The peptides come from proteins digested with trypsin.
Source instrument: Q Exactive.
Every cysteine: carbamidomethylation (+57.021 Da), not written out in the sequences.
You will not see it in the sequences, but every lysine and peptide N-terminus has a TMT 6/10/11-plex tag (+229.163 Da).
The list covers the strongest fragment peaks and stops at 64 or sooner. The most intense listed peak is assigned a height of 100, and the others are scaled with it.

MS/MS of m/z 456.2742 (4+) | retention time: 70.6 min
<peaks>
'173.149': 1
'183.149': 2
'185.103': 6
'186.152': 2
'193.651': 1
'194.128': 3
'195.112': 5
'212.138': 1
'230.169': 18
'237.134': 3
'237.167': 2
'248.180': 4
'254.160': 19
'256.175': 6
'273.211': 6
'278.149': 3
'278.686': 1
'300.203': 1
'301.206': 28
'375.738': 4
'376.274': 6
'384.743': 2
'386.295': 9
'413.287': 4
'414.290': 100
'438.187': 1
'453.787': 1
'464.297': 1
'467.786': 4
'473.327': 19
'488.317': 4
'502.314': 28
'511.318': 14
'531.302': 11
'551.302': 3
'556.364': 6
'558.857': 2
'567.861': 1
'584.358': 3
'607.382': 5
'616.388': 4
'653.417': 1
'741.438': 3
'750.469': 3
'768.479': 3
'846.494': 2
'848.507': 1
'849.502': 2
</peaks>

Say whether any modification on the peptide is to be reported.
Yes, it carries phosphorylation on T10.

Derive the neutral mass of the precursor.
1821.068 Da, from (m/z − 1.00728) × 4.

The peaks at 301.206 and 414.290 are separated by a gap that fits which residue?
The spacing comes out at 113.084. That corresponds to leucine or isoleucine (L/I), residue mass 113.084.

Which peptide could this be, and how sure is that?
1. ALPPLPRPPT(ph)PK - confident, 99%

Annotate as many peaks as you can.
376.274	y1 +K
473.327	y2 +P
237.167	y2++
551.302	y7++
301.206	b1 +A
414.290	b2 +L
556.364	y3-H3PO4
278.686	y3-H3PO4++
653.417	y4-H3PO4
750.469	y5-H3PO4
375.738	y5-H3PO4++
453.787	y6-H3PO4++
502.314	y7-H3PO4++
558.857	y8-H3PO4++
607.382	y9-H3PO4++
273.211	a1
386.295	a2
195.112	PP internal
254.160	PR internal
464.297	PLPR internal
230.169	cleaved tag

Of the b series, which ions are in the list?
b1 and b2.